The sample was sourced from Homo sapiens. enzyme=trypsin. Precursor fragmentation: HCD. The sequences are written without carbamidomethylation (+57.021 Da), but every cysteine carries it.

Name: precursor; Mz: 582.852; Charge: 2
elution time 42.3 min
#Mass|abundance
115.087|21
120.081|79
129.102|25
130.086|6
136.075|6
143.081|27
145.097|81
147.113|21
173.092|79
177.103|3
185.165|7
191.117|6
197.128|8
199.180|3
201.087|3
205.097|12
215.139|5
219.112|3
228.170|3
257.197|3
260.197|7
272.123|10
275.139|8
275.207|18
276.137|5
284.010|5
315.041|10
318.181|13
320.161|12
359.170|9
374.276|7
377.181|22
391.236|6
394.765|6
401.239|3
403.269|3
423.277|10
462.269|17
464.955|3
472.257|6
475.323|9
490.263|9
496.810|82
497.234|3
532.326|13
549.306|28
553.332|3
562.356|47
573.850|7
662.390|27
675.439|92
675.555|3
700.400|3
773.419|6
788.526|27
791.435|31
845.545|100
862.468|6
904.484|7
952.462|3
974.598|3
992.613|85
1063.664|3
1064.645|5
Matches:
1. TAFGIISTVKK	firm, 99%
Modified residues: none; Residues the ladder does not order: none
Peak assignments: 120.081 [imm(F)], 129.102 [y1-H2O], 130.086 [y1-NH3], 145.097 [a2], 147.113 [y1], 173.092 [b2], 177.103 [FG-CO internal], 191.117 [AF-CO internal], 205.097 [FG internal], 219.112 [AF internal], 228.170 [VK internal], 257.197 [y2-H2O], 275.207 [y2], 276.137 [AFG internal], 318.181 [FGI internal], 320.161 [b3], 359.170 [b4-H2O], 374.276 [y3], 377.181 [b4], 394.765 [y7++], 401.239 [ISTV internal], 423.277 [y8++], 462.269 [a5], 472.257 [b5-H2O], 475.323 [y4], 490.263 [b5], 496.810 [y9++], 532.326 [y10++], 562.356 [y5], 573.850 [precursor-H2O++], 675.439 [y6], 773.419 [b8-H2O], 788.526 [y7], 791.435 [b8], 845.545 [y8], 974.598 [y9-H2O], 992.613 [y9]